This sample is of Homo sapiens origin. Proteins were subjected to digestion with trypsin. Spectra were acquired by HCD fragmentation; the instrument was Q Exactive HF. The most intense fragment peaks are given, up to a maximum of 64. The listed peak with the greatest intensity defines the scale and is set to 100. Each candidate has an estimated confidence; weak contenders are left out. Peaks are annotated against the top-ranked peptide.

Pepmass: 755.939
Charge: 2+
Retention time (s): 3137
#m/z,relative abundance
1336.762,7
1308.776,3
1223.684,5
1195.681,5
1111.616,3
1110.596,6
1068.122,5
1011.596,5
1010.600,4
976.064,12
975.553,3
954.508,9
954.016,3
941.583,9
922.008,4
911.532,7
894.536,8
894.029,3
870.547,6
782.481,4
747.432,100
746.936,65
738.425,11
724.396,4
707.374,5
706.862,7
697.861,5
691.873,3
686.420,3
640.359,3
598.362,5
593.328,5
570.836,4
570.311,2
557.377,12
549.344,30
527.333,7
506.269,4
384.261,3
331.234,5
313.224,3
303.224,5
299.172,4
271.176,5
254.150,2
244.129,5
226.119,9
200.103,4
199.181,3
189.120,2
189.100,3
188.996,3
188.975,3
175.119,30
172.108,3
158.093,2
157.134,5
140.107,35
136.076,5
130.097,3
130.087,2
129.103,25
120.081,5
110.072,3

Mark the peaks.
158.093: y1-NH3 | 172.108: a2 | 175.119: y1 | 200.103: b2 | 271.176: a3 | 299.172: b3 | 384.261: y3-NH3 | 506.269: b10++ | 549.344: y10++ | 557.377: y5 | 570.311: b5 | 686.420: y6 | 746.936: parent-H2O++ | 747.432: parent-NH3++ | 870.547: y8 | 941.583: y9 | 954.508: b9 | 1110.596: b11 | 1195.681: y11-NH3 | 1223.684: b12 | 1308.776: a13 | 1336.762: b13

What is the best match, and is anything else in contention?
QAVDRALAEGVLLR
Match probability: 99%

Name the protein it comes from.
Glutathione synthetase (GSS, P48637), residues 21 to 34.

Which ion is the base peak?
The ion observed at m/z 747.432 is parent-NH3++. It represents the whole peptide after loss of ammonia.